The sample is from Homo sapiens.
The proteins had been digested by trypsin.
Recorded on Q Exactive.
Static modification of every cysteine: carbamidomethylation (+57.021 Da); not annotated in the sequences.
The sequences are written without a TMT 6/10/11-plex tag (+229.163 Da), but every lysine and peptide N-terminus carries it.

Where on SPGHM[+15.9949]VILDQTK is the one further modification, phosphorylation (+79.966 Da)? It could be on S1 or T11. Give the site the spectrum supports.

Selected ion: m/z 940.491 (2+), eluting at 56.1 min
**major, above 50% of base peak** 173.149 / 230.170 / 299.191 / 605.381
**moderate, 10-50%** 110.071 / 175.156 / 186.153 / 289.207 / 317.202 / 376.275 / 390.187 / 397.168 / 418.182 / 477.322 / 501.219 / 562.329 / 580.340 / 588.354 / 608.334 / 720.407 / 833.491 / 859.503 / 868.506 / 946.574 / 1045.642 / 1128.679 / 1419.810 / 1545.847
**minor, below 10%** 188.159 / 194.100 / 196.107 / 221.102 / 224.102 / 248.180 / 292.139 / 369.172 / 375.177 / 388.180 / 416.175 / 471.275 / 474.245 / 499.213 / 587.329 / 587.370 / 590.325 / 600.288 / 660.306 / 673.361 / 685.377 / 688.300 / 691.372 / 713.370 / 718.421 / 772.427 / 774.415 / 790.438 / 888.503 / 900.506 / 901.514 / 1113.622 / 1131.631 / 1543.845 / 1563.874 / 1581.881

S1 fits y3 at 605.381, y4 at 720.407 and y5 at 833.491; the alternative, T11, fails to. S1 bears the modification, and the peptide is S[+79.9663]PGHM[+15.9949]VILDQTK.

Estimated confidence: secure, 99%
Annotated peaks:
110.071	immonium H
230.170	whole tag
292.139	internal PGH
369.172	a1
376.275	y1
397.168	b1
477.322	y2
587.370	y3-H2O
588.354	y3-NH3
590.325	b4-H3PO4
605.381	y3
660.306	a4
688.300	b4
720.407	y4
833.491	y5
946.574	y6
1045.642	y7
1128.679	y8-CH4SO
1419.810	y11-CH4SO